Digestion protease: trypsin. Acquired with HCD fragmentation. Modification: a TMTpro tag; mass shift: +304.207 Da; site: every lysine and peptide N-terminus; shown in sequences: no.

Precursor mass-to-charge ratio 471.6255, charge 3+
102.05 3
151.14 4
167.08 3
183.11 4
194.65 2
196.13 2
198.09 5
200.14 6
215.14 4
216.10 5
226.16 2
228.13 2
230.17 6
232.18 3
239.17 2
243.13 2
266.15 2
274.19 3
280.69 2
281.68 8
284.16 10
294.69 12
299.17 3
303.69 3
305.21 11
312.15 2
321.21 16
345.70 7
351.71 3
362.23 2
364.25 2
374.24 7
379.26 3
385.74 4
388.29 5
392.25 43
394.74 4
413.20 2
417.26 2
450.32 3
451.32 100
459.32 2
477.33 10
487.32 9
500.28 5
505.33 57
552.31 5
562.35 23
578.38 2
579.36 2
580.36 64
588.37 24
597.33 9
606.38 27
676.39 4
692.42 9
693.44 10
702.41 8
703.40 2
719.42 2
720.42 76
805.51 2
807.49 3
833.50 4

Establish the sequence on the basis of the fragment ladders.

With m/z 471.6255 and charge 3+, the precursor has a neutral mass of 1411.855 Da.

y ladder as read from the C-terminus, with water plus a proton (19.018) as the base:
y1 451.32: +432.30 = K(+304.21)
y2 580.36: +129.04 = E
y3 693.44: +113.08 = L/I
y4 807.49: +114.05 = N
From the last y ion up to MH+: 605.37 = a gap, not read here

b series, N-terminal residue first, counted from a proton (1.007):
b1 392.25: +391.24 = S with the terminal +304.21
b2 505.33: +113.08 = L/I
b3 606.38: +101.05 = T
b4 720.42: +114.04 = N
b5 833.50: +113.08 = L/I
Last b ion to MH+ minus water: 561.35 = possibly E + K(+304.21) (order not shown)

We match the spectrum to SITNLEK, calculated mass 1411.853 Da. These steps cannot tell L from I.

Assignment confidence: high, 95%
Identified fragments: y1 at 451.32, y1++ at 226.16, y2 at 580.36, y3 at 693.44, y4 at 807.49, b1 at 392.25, b2 at 505.33, b3 at 606.38, b4 at 720.42, b5 at 833.50, y2-H2O at 562.35, y2-H2O++ at 281.68, b2-H2O at 487.32, b3-H2O at 588.37, b4-H2O at 702.41, b4-NH3 at 703.40, a1 at 364.25, a2 at 477.33, a3 at 578.38, a4 at 692.42, a5 at 805.51, internal TN-H2O at 198.09, internal NL-CO at 200.14, internal IT at 215.14, internal TN at 216.10, internal NL at 228.13, internal LE at 243.13, imm E at 102.05, cleaved tag at 305.21